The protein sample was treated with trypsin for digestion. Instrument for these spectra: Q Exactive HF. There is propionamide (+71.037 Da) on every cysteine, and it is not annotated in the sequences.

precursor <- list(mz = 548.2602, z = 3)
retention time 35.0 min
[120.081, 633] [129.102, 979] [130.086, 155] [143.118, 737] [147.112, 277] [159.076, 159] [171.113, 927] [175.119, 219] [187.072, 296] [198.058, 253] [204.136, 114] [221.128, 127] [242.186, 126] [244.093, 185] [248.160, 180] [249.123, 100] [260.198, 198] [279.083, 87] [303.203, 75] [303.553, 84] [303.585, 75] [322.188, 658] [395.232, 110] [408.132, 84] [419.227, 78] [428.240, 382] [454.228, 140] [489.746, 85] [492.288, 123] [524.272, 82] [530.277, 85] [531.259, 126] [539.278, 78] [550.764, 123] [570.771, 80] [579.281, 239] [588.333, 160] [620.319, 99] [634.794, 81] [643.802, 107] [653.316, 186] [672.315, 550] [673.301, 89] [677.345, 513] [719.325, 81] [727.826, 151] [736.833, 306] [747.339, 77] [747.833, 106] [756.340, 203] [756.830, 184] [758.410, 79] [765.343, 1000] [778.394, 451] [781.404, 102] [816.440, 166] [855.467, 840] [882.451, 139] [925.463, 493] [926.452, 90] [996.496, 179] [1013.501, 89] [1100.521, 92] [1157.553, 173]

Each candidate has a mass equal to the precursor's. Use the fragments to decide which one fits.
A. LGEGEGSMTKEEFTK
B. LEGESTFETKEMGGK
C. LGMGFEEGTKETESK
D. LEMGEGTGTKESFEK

Answer: A (LGEGEGSMTKEEFTK).

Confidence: near certain
Marked peaks: 120.081 -> imm(F) | 129.102 -> y1-18 | 130.086 -> y1-17 | 143.118 -> a2 | 147.112 -> y1 | 159.076 -> GE-28 internal | 171.113 -> b2 | 187.072 -> GE internal | 221.128 -> FT-28 internal | 244.093 -> GEG internal | 248.160 -> y2 | 249.123 -> FT internal | 395.232 -> y3 | 524.272 -> y4 | 550.764 -> y9^2 | 570.771 -> y10-17^2 | 579.281 -> y10^2 | 634.794 -> y11-18^2 | 643.802 -> y11^2 | 653.316 -> y5 | 672.315 -> y12^2 | 727.826 -> y13-18^2 | 736.833 -> y13^2 | 756.340 -> y14-18^2 | 756.830 -> y14-17^2 | 765.343 -> y14^2 | 781.404 -> y6 | 882.451 -> y7 | 1013.501 -> y8 | 1100.521 -> y9 | 1157.553 -> y10